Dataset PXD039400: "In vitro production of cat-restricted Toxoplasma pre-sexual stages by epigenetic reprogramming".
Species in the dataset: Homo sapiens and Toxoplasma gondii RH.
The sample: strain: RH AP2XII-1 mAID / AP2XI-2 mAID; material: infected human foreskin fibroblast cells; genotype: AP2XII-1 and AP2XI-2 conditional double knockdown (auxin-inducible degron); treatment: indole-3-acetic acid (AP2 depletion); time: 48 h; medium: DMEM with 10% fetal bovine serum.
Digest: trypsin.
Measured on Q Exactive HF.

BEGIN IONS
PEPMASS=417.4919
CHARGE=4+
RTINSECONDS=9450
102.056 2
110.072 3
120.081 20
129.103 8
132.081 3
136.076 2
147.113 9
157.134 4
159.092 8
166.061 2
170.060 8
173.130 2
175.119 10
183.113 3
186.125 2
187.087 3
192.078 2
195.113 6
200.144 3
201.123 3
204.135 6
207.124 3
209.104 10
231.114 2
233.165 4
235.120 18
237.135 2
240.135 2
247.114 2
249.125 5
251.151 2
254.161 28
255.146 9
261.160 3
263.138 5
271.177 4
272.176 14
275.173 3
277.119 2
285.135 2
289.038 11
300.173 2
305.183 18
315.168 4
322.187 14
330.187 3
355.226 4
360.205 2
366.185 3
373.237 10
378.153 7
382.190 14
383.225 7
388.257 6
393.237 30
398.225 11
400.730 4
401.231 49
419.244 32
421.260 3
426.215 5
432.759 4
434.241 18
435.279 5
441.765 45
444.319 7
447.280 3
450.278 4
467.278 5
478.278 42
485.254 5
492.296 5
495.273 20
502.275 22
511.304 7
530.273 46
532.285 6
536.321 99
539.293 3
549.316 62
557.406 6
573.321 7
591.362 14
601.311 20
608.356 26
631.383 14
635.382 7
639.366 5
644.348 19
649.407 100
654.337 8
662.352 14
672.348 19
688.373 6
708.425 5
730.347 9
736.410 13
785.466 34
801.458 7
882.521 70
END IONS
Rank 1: RPFEAAIPHFILQK
Chance of being right: 0.99
Competing matches: none
PTMs: none; Elemental formula: C80H123N21O18; Intensity explained: 43%; Backbone bonds with an ion: 10 of 13; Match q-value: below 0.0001; Protein match: Rhoptry protein ROP15 (BN1205_009170, B9QHX6); Location: 223-236; Protein's organism: Toxoplasma gondii; Precursor neutral mass: 1665.938 Da; Residues the ladder does not order: R1-P2, H9-I11
Peaks accounted for:
| m/z | ion |
|---|---|
| 102.056 | immonium E |
| 110.072 | immonium H |
| 120.081 | immonium F |
| 129.103 | y1-H2O |
| 147.113 | y1 |
| 237.135 | b2-NH3 |
| 254.161 | b2 |
| 275.173 | y2 |
| 373.237 | a3 |
| 382.190 | PHF internal |
| 388.257 | y3 |
| 393.237 | y6^2+ |
| 401.231 | b3 |
| 419.244 | AIPH internal |
| 441.765 | y7^2+ |
| 495.273 | IPHF internal |
| 502.275 | a4 |
| 511.304 | HFIL internal |
| 530.273 | b4 |
| 601.311 | b5 |
| 608.356 | PHFIL internal |
| 631.383 | y5-NH3 |
| 654.337 | b6-H2O |
| 672.348 | b6 |
| 785.466 | y6 |
| 882.521 | y7 |